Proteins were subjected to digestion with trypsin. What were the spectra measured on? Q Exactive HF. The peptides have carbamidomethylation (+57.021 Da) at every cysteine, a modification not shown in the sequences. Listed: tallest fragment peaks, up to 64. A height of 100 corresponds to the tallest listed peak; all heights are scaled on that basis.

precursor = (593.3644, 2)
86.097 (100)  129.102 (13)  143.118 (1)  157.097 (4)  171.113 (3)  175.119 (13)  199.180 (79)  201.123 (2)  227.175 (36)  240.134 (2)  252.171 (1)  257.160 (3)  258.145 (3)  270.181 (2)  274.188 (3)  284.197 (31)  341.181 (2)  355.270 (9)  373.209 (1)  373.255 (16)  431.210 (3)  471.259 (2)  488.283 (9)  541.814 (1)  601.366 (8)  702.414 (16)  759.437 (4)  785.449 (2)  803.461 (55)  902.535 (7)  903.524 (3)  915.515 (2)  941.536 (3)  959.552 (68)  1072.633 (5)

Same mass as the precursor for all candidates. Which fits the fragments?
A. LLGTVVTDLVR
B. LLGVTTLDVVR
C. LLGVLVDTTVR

Answer B: LLGVTTLDVVR.

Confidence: high, 99%
Annotated peaks:
y1+ 175.119
y2+ 274.188
y3+ 373.255
y4+ 488.283
y5+ 601.366
y6+ 702.414
y7+ 803.461
y8+ 902.535
y9+ 959.552
y10+ 1072.633
b2+ 227.175
b3+ 284.197
y2-NH3+ 257.160
y4-NH3+ 471.259
y7-H2O+ 785.449
y9-H2O+ 941.536
a2+ 199.180
internal GV-CO 129.102
internal LG-CO 143.118
internal GV 157.097
internal LG 171.113
internal VT 201.123
internal GVT-H2O 240.134
internal GVT 258.145
internal LGV 270.181
internal TTLD 431.210
immonium L/I 86.097